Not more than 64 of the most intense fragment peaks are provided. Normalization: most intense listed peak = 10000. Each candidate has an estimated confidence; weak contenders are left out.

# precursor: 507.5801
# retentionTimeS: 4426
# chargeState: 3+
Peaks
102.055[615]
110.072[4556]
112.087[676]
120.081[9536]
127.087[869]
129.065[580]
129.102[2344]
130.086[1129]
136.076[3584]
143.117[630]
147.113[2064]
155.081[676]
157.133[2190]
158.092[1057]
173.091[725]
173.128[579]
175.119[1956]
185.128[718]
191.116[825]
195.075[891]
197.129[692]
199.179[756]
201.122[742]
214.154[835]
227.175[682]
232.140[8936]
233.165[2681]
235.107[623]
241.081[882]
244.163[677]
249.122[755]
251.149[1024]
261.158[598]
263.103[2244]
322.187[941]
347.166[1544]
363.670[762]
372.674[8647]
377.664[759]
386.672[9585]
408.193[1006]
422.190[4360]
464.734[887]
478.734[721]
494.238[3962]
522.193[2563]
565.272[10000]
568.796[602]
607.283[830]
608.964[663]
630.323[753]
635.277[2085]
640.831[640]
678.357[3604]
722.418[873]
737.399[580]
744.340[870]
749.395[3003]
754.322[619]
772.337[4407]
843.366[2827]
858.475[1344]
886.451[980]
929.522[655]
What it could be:
  (pyro)-QEGSHLHALAFDGR - confident
Elemental formula: C66H97N21O21
Calculated monoisotopic mass: 1519.7168 Da
Precursor mass error: +1.1 ppm
Bonds covered: 11 of 13
From protein: Solute carrier family 12 member 3 (Slc12a3, P59158)
Position in protein: 93-106
Measured neutral mass: 1519.718 Da
What each peak is: 175.12 y1, 232.14 y2, 347.17 y3, 494.24 y4, 565.27 y5, 678.36 y6, 749.40 y7, 886.45 y8, 568.80 y10²⁺, 640.83 y12²⁺, 241.08 b2, 522.19 b5, 635.28 b6, 772.34 b7, 386.67 b7²⁺, 843.37 b8, 422.19 b8²⁺, 478.73 b9²⁺, 158.09 y1-NH3, 754.32 b7-H2O, 377.66 b7-H2O²⁺, 607.28 a6, 744.34 a7, 157.13 internal-AL-CO, 185.13 internal-AL, 235.11 internal-FD-CO, 251.15 internal-HL, 263.10 internal-FD, 322.19 internal-LHA, 102.06 imm(E), 110.07 imm(H), 112.09 imm(R-NH3), 120.08 imm(F)

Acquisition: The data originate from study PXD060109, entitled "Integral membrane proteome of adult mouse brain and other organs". This one is from Mus musculus. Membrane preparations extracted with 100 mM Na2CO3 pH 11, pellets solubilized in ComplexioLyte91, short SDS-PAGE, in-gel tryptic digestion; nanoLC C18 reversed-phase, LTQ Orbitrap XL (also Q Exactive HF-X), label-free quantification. The sample: genotype: wild type; material: kidney; extract: integral membrane fraction (carbonate-extracted); time: adult. The sample was digested using trypsin.